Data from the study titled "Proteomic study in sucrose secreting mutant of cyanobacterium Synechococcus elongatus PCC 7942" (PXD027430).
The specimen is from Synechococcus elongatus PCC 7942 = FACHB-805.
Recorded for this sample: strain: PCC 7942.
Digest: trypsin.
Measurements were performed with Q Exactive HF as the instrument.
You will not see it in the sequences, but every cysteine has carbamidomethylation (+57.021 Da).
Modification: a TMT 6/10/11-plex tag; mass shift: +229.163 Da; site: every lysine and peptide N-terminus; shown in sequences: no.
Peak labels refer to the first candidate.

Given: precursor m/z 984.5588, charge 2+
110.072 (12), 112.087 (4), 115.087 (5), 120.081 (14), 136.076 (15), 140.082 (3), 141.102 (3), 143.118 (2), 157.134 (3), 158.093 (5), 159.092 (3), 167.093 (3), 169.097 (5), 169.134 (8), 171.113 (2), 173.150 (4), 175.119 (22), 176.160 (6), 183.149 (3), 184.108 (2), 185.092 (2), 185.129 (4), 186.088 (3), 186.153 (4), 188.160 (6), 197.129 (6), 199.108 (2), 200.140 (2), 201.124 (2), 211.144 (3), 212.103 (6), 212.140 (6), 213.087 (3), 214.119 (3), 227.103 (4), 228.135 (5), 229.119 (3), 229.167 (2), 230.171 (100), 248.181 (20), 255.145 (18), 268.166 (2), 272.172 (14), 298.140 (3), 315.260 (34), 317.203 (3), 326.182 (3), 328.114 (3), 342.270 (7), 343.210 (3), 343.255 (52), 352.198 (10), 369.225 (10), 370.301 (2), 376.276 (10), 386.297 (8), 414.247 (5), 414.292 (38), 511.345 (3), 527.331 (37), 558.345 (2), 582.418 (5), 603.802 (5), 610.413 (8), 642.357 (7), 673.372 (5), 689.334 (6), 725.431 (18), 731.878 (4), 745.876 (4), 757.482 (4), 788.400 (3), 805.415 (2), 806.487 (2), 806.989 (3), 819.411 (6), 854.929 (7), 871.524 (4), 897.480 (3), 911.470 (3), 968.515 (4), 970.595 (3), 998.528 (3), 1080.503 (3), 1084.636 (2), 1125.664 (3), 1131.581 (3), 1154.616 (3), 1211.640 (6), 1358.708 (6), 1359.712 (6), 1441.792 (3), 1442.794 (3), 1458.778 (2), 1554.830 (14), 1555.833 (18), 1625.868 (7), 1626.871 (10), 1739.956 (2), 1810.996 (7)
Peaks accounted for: cleaved tag 230.171 | b1 343.255 | b2 414.292 | y5 527.331 | a1 315.260 | y1 175.119 | y2-NH3 255.145 | y15 13C 1555.833 | y15 1554.830 | imm. F 120.081 | y2 272.172 | y16 13C 1626.871 | b4 610.413 | a2 386.297 | internal PV-CO 169.134 | y16 1625.868 | y6 642.357 | y12 1211.640 | internal PV 197.129 | y13 13C 1359.712 | y13 1358.708 | y4 414.247 | y1-NH3 158.093 | a4 582.418 | internal NL 228.135 | internal AP 169.097 | b7 871.524 | internal IA 185.129 | imm. R-NH3 112.087 | b5 757.482 | internal AP-CO 141.102 | b3 511.345 | y3 343.210 | b12 13C 1442.794 | internal IA-CO 157.134 | y3-NH3 326.182 | b12 1441.792 | b8 970.595 | y11 1154.616 | y9 998.528 | internal DI 229.119 | internal VN 214.119 | internal DI-CO 201.124 | internal NL-CO 200.140 | internal APV 268.166 | b9 1084.636
Matches:
1) IAPVFGGVNLEDIAAPR (near certain, 99%)
Modified residues: only the fixed ones; Chemical formula: C87[13C]4H147N22[15N]O25; Calculated mass: 1967.1043 Da; Backbone bonds with an ion: 15 of 16; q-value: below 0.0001; From protein: Malate dehydrogenase (Oxaloacetate decarboxylating) (Synpcc7942_1297, Q31NP2); Protein positions: 203-219